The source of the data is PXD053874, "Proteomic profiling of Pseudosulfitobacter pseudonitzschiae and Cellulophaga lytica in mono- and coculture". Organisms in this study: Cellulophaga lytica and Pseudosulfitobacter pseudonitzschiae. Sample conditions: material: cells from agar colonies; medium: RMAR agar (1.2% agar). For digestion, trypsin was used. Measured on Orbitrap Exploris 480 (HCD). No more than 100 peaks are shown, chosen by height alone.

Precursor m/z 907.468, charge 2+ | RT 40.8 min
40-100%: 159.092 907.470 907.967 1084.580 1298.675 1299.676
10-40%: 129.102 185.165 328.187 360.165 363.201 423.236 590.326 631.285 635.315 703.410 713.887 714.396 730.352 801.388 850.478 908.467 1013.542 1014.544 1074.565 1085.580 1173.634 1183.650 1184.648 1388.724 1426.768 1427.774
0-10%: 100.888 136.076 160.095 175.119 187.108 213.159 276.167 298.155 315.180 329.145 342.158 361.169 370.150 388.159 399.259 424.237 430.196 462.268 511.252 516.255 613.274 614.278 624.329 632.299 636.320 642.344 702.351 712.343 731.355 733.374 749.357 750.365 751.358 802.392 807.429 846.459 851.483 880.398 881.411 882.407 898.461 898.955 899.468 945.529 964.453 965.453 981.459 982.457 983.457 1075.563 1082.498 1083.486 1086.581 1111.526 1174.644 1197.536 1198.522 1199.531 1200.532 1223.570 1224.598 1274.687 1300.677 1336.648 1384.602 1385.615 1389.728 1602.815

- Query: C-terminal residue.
  Arginine (R).

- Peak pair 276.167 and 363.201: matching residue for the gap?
  A gap of 87.034 fits serine (S), residue mass 87.032.

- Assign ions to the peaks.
  175.12 (y1 +R); 276.17 (y2 +T); 363.20 (y3 +S); 462.27 (y4 +V); 590.33 (y5 +Q); 703.41 (y6 +L); 850.48 (y7 +F); 1013.54 (y8 +Y); 1084.58 (y9 +A); 1183.65 (y10 +V); 1298.68 (y11 +D); 1426.77 (y12 +K); 713.89 (y12^2); 388.16 (b4); 516.26 (b5 +K); 631.29 (b6 +D); 730.35 (b7 +V); 801.39 (b8 +A); 964.45 (b9 +Y); 1111.53 (b10 +F); 1224.60 (b11 +L); 370.15 (b4-18); 613.27 (b6-18); 712.34 (b7-18); 360.17 (a4); 898.46 (parent-18^2); 898.96 (parent-17^2); 907.47 (parent^2); 187.11 (int VS); 315.18 (int WK); 136.08 (imm(Y)); 159.09 (imm(W)); 160.10 (imm(W) isotope); 361.17 (a4 isotope); 614.28 (b6-18 isotope); 731.36 (b7 isotope); 802.39 (b8 isotope); 851.48 (y7 isotope); 907.97 (parent^2 isotope); 908.47 (parent^2 2nd isotope); 965.45 (b9 isotope); 1014.54 (y8 isotope); 1085.58 (y9 isotope); 1086.58 (y9 2nd isotope); 1184.65 (y10 isotope); 1299.68 (y11 isotope); 1300.68 (y11 2nd isotope); 1427.77 (y12 isotope)

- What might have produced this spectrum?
  1. GGSWKDVAYFLQVSTR, 0.99

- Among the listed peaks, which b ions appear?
  b4, b5, b6, b7, b8, b9, b10 and b11.

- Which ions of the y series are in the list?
  y1, y2, y3, y4, y5, y6, y7, y8, y9, y10, y11 and y12.

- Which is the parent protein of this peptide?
  Gliding motility-associated lipoprotein GldK (Celly_0759, F0RCB4, Cellulophaga lytica), residues 403 to 418.